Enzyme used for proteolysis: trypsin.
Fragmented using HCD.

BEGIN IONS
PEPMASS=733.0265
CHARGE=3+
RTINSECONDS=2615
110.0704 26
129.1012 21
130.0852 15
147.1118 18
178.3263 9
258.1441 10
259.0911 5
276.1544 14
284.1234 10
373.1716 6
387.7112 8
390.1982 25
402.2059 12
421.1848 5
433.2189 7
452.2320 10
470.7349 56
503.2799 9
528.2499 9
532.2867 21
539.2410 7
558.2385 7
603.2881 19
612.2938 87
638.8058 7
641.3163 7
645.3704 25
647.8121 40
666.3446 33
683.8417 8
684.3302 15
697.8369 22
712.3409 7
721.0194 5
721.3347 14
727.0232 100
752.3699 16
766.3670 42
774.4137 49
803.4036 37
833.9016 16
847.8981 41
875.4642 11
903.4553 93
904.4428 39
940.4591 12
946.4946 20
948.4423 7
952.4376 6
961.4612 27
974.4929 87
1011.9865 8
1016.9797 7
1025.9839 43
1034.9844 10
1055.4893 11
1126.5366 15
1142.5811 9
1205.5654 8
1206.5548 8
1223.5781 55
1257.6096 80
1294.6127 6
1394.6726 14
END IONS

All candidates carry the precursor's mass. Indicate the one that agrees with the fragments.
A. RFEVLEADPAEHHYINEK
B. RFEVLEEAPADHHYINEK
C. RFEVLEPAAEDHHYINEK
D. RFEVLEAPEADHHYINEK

Option: B; peptide: RFEVLEEAPADHHYINEK. The number of matched b and y ions is 23 for A, 33 for B, 26 for C and 27 for D.

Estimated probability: 0.99
Matched peaks:
precursor-H2O^3: 727.0232
b7: 903.4553
y10^2: 612.2938
b8: 974.4929
b11: 1257.6096
y7^2: 470.7349
y10: 1223.5781
b6: 774.4137
b17^2: 1025.9839
b13^2: 766.3670
b14^2: 847.8981
y11^2: 647.8121
b15^2: 904.4428
y6: 803.4036
y5: 666.3446
b16^2: 961.4612
immonium H: 110.0704
b5: 645.3704
y3: 390.1982
b12^2: 697.8369
b4: 532.2867
y1-H2O: 129.1012
a8: 946.4946
y10-H2O^2: 603.2881
y1: 147.1118
y1-NH3: 130.0852
y9: 1126.5366
b12: 1394.6726
y2: 276.1544
y7: 940.4591
y6^2: 402.2059
a7: 875.4642
y8: 1055.4893
b7^2: 452.2320
y2-H2O: 258.1441
int. PAD: 284.1234
y8^2: 528.2499
y4: 503.2799
b10: 1142.5811
b6^2: 387.7112
y10-NH3: 1206.5548
y17-H2O^2: 1011.9865
y10-H2O: 1205.5654
y11-H2O^2: 638.8058
b3: 433.2189
b17-H2O^2: 1016.9797
int. PADHH: 558.2385
y3-NH3: 373.1716
y11: 1294.6127
int. PADH: 421.1848
int. EE: 259.0911